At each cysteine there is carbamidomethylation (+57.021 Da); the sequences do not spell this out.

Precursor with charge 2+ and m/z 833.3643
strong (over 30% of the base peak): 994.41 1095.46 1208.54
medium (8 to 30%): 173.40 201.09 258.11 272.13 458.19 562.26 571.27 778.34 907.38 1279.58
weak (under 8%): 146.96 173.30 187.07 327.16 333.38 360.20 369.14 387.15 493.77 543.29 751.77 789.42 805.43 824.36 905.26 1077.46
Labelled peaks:
360.20  y_4
562.26  y_6
778.34  y_8
907.38  y_9
994.41  y_10
1095.46  y_11
1208.54  y_12
1279.58  y_13
187.07  b_2
258.11  b_3
387.15  b_4
458.19  b_5
571.27  b_6
1077.46  y_11-H2O
824.36  parent-H2O++
201.09  EA internal
272.13  AEA internal
Proposed peptides:
1. GEAEALTSESQ[+0.9840]SDAGGR, fairly high, 95%
Backbone bonds with an ion: 10 of 16
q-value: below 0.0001
Source protein: Transcriptional regulator YqjI (yqjI, A0A0D8FT50)
Protein positions: 122-138
Residues the ladder does not order: G1-E2, S10-Q11, S12-D13, A14-R17

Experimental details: The biological source of the sample is Ferrimicrobium acidiphilum DSM 19497. Sample details: run type: fraction series; strain: DSM 19497; material: cells; fraction: basic reverse phase fraction 08. enzyme=trypsin. How were the spectra acquired? On Orbitrap Fusion, using HCD.